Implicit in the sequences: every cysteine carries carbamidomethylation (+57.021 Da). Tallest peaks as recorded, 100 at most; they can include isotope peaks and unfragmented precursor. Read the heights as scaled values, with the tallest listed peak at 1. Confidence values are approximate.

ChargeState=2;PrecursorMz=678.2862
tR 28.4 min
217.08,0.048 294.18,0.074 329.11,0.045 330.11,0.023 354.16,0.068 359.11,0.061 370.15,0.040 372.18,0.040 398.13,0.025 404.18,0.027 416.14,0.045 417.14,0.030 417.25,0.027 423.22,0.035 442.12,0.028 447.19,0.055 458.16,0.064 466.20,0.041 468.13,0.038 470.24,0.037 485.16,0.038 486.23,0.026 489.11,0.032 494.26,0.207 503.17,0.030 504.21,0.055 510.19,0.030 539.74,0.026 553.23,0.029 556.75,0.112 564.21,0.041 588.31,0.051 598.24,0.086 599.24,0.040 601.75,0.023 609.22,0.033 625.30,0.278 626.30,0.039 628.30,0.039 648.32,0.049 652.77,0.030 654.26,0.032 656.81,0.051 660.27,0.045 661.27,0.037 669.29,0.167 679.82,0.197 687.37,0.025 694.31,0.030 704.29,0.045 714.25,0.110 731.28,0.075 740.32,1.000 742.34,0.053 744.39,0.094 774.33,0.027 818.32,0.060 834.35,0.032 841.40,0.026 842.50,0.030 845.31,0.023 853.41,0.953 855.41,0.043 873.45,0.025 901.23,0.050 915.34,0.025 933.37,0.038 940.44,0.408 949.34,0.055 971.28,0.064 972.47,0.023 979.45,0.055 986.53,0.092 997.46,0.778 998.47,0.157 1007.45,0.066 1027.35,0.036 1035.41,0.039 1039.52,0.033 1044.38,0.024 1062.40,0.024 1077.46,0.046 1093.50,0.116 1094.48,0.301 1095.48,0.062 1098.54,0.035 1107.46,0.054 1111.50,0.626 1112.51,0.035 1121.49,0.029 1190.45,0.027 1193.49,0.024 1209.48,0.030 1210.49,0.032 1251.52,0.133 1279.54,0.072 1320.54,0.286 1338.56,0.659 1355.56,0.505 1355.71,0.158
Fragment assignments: 294.18 y2+ | 423.22 y3+ | 494.26 y4+ | 625.30 y5+ | 740.32 y6+ | 853.41 y7+ | 940.44 y8+ | 997.46 y9+ | 1111.50 y10+ | 359.11 b3+ | 416.14 b4+ | 503.17 b5+ | 731.28 b7+ | 933.37 b9+ | 1062.40 b10+ | 1209.48 b11+ | 979.45 y9-H2O+ | 1093.50 y10-H2O+ | 1094.48 y10-NH3+ | 398.13 b4-H2O+ | 485.16 b5-H2O+ | 598.24 b6-H2O+ | 714.25 b7-NH3+ | 845.31 b8-NH3+ | 915.34 b9-H2O+ | 1044.38 b10-H2O+ | 217.08 a2+ | 669.29 parent-H2O++ | 1355.56 parent+ | 447.19 int SLDM | 599.24 b6-H2O+ isotope | 626.30 y5+ isotope | 998.47 y9+ isotope | 1095.48 y10-NH3+ isotope | 1112.51 y10+ isotope | 1210.49 b11+ isotope
First choice: DENGSLDMAEFK, firm
Formula: C56H86N14O23S
Monoisotopic mass: 1354.5711 Da
Mass error: -9.8 ppm
Share of listed intensity explained: 63%
Cleavages seen: 10 of 11
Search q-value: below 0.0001
Protein: Calcium-binding protein NCS-1 (PDIGIT_LOCUS8124, A0A9W4UEP1)
Protein's organism: Periconia digitata
Observed mass: 1354.558 Da
Residues the ladder does not order: D1-E2

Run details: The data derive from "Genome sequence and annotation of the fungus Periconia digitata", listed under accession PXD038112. In terms of species, the sample is from Periconia digitata. The sample: strain: Y3 (CNCM I-4278); material: mycelium. Digestion protease: trypsin. MS instrument: timsTOF Pro.